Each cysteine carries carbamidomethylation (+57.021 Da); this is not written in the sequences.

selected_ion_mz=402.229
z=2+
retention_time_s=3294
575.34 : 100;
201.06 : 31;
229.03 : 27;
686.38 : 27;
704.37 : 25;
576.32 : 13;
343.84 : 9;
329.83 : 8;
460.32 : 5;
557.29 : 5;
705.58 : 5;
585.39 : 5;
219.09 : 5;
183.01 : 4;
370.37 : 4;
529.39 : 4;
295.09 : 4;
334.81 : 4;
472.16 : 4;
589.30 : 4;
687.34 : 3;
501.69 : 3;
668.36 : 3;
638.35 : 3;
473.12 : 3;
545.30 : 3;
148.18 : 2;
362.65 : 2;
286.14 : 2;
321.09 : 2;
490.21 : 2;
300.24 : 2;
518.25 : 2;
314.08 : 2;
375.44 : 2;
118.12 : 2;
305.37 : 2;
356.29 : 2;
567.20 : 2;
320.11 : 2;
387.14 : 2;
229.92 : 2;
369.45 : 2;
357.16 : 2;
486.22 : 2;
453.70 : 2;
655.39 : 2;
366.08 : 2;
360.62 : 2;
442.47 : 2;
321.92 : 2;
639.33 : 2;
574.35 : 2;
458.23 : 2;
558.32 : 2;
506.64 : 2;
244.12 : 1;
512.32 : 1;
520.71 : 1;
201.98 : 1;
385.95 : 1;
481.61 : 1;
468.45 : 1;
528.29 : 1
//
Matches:
1. VEDKLTV, near certain, 99%
Mods: none
Formula: C35H62N8O13
Explained intensity: 67%
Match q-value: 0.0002
Protein: Uncharacterized HTH La-type RNA-binding protein C1527.03 (SPAC1527.03, Q9P6K0)
Position in protein: 469-475
Species: Schizosaccharomyces pombe
Observed mass: 802.443 Da
Order not shown by the fragments: none
Explained peaks:
118.12	y1
201.06	a2
219.09	y2
229.03	b2
343.84	b6++ or y6-H2O++
460.32	y4
472.16	b4
575.34	y5
576.32	y5 iso1
585.39	b5
668.36	b6-H2O
686.38	b6
704.37	y6

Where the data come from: The sample was obtained from Schizosaccharomyces pombe OY26. The sample: strain: oy26; material: whole cell lysate; extract: in-gel digest with GluC. Enzyme: Glu-C. Mass spectrometer: LTQ Orbitrap Elite. Fragmentation method: CID. Fragment tolerance: 0.5 m/z.